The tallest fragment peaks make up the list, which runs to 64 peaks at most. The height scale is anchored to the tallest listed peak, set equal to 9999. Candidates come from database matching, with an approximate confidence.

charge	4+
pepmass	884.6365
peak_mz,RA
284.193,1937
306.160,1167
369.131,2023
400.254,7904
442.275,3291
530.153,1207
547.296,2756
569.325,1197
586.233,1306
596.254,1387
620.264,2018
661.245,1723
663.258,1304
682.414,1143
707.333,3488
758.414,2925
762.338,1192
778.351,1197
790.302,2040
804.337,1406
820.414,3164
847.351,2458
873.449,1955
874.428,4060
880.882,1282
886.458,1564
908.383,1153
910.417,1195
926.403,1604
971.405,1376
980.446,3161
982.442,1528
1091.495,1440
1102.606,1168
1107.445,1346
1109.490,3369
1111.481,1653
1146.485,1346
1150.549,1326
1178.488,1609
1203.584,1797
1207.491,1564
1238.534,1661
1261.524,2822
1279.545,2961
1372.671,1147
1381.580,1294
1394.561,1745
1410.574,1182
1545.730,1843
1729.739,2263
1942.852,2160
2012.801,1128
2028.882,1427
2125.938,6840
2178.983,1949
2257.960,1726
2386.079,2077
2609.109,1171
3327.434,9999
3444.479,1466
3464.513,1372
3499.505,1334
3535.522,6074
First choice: unknown

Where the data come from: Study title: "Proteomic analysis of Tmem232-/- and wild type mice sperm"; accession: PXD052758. Source species: Mus musculus. Sample details: material: sperm from caudal epididymis; time: 8 weeks old; multiplexed genotypes: Tmem232 knockout and wild type. The protease used was trypsin. Instrument = timsTOF Pro. Multiply charged fragments may be listed at their singly charged m/z, since the data were charge-deconvoluted.